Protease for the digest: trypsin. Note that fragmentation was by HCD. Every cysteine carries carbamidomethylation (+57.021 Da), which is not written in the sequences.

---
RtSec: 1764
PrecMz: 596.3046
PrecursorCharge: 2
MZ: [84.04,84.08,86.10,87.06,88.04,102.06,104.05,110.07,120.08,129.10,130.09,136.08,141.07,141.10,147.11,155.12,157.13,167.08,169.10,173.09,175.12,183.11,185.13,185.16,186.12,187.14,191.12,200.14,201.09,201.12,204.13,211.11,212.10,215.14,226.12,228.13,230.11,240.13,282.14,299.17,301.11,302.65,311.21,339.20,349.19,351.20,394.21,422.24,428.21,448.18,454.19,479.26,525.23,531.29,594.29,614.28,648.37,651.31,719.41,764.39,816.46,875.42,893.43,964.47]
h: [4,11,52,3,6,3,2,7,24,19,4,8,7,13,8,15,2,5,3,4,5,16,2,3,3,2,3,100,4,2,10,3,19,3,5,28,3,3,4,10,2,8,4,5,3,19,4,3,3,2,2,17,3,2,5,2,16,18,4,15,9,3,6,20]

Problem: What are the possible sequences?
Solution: NIAELGDGAFGK
Confidence in the match: 99%

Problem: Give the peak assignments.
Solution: y1+ (147.11), y2+ (204.13), y3+ (351.20), y4+ (422.24), y5+ (479.26), y6+ (594.29), y7+ (651.31), y8+ (764.39), y9+ (893.43), y10+ (964.47), b2+ (228.13), b3+ (299.17), b4+ (428.21), y1-H2O+ (129.10), y1-NH3+ (130.09), y2-H2O+ (186.12), y9-H2O+ (875.42), b2-NH3+ (211.11), b3-NH3+ (282.14), a1+ (87.06), a2+ (200.14), internal IA-CO (157.13), internal AE-CO (173.09), internal IA (185.13), internal AE (201.09), internal GDGA (301.11), immonium E-H2O (84.04), immonium K-NH3 (84.08), immonium L/I (86.10), immonium D (88.04), immonium E (102.06), immonium F (120.08)

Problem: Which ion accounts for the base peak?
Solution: m/z: 200.14 | Ion: a2+ | Description: the first 2 residues (NI), charge 1+, minus CO

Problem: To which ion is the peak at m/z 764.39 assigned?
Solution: m/z 764.39 is due to y8+, that is, the last 8 residues (LGDGAFGK), charge 1+.

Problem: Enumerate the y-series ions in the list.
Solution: y1, y2, y3, y4, y5, y6, y7, y8, y9 and y10.